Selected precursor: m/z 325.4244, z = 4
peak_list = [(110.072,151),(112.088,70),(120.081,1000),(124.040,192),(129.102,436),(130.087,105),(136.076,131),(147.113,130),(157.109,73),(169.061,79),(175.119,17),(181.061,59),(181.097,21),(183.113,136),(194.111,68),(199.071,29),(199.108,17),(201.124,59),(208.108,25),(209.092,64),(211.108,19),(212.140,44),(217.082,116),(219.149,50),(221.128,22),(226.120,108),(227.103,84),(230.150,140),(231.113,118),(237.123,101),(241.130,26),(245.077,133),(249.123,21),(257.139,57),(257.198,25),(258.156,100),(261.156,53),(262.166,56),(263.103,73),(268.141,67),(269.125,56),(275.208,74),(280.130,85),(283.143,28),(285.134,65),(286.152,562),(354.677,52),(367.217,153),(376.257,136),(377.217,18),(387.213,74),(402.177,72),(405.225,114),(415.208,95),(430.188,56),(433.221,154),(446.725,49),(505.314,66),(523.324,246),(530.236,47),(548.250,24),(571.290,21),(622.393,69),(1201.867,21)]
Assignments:
ion	m/z
imm(R-NH3)	112.088
imm(F)	120.081
y1-H2O	129.102
y1-NH3	130.087
y1	147.113
b3-H2O(2+)	208.108
internal-TK-H2O	212.140
internal-DE-CO	217.082
internal-FT-CO	221.128
internal-TK	230.150
internal-FT-H2O	231.113
internal-DE	245.077
internal-FT	249.123
y2-H2O	257.198
a2	258.156
y4(2+)	262.166
internal-FD	263.103
b2-H2O	268.141
b2-NH3	269.125
y2	275.208
b2	286.152
y6-H2O(2+)	367.217
y3	376.257
internal-FTK	377.217
a3	405.225
b3-H2O	415.208
b3	433.221
y4-H2O	505.314
y4	523.324
b4-H2O	530.236
b4	548.250
y5	622.393
Sequence: REFDEVFTKK - almost certain
Mods: none
Molecular formula: C59H91N15O18
Calculated mass: 1297.6667 Da
Bonds covered: 8 of 9
Species: Homo sapiens
Measured neutral mass: 1297.668 Da

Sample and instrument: Sample origin: Homo sapiens. Peptides were produced with trypsin as the protease. The fragments were produced by HCD.